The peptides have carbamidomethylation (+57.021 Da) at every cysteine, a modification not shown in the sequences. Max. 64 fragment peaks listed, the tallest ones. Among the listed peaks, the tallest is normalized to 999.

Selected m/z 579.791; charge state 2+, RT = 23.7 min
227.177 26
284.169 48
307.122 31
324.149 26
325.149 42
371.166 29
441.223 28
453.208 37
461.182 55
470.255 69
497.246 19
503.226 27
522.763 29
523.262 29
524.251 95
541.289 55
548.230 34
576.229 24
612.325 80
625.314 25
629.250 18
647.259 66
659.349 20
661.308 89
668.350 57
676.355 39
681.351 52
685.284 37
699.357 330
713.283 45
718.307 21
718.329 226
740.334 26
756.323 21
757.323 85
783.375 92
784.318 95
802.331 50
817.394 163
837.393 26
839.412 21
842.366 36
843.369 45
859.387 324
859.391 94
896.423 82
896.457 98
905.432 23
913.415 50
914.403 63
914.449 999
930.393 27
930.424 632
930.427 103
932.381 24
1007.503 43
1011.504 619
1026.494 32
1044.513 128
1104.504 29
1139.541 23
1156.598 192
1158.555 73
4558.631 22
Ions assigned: y3 +YDR 453.208 | y4 +A 524.251 | y5 +H 661.308 | y6 +G 718.329 | y7 +V 817.394 | y8 +P 914.449 | y9 +P 1011.504 | y9-H2O++ 497.246 | PVGHAY internal 625.314
Best hit: FPPVGHAYDR 0.99
Mods: none
Elemental formula: C54H75N15O14
Monoisotopic mass: 1157.5618 Da
Matched intensity: 37%
Bond coverage: 7 of 9
Measured neutral mass: 1157.567 Da
Order not shown by the fragments: Y8-R10
Likely also present: LLACSAAWHK (2+, m/z 578.80): b2 227.177 | y3 470.255 | y4 541.289 | y5 612.325 | y6 699.357 | y7 859.391 | y8 930.427

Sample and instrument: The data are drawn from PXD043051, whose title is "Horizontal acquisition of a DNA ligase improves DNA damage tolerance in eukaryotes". Origin (species): Adineta vaga. The proteins underwent trypsin digestion. Measurements were performed with timsTOF Pro as the instrument.